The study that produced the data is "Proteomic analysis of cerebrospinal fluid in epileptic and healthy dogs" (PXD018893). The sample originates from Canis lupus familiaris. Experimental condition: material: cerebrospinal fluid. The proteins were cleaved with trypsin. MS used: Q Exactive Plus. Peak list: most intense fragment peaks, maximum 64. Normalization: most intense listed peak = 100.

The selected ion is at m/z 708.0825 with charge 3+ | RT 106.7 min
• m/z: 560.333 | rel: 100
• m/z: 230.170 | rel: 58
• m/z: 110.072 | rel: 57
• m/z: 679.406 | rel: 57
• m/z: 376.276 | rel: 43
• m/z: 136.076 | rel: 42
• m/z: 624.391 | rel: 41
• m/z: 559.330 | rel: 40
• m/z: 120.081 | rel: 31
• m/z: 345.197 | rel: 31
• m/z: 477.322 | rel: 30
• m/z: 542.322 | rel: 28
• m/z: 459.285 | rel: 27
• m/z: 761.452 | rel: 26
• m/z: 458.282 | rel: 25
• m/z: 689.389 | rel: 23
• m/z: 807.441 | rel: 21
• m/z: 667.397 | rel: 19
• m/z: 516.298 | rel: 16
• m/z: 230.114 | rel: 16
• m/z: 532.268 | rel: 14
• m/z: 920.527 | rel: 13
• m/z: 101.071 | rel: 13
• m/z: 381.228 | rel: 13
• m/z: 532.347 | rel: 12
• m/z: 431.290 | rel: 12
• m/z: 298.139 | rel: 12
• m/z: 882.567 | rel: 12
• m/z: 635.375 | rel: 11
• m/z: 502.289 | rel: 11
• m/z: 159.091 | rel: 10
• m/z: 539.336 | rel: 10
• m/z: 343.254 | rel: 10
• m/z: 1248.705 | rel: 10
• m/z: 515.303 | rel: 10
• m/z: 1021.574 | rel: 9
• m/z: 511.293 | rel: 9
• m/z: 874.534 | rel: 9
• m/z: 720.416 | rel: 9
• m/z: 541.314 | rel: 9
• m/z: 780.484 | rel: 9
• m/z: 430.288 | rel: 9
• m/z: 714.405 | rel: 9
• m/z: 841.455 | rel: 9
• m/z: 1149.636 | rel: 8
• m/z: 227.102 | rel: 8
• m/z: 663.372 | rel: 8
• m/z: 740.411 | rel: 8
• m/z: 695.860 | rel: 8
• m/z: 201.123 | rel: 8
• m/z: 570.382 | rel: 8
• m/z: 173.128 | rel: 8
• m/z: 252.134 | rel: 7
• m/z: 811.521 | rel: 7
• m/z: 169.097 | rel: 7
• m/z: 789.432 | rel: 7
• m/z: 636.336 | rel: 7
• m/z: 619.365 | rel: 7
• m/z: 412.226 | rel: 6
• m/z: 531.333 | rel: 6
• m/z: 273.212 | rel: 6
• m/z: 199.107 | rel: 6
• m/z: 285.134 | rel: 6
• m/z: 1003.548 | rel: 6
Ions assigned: intact tag at 230.170, H immonium at 110.072, y1 at 376.276, y3 at 624.391, F immonium at 120.081, y2 at 477.322, y4 at 761.452, b5 at 807.441, b6 at 920.527, Q immonium at 101.071, y4^2 at 381.228, b1 at 343.254, b9 at 1248.705, b7 at 1021.574, y5 at 874.534, b4 at 720.416, b8 at 1149.636, b5-H2O at 789.432, b3 at 619.365
Sequences that fit:
  (tmt)-LFETSITQVIHFTK(tmt) | 0.99
Modified residues: a TMT 6/10/11-plex tag on the N-terminus and a TMT 6/10/11-plex tag on K14
Precursor error: +0.8 ppm
Intensity explained: 37%
Measured neutral mass: 2121.226 Da
Residues the ladder does not order: F2-E3
Probable second peptide in the scan: (tmt)-GPGEGLTVTVSLIGAYK(tmt), 3+, precursor 707.42. Ions: y2 at 539.336, y4 at 667.397, b6 at 740.411, y5 at 780.484, b7 at 841.455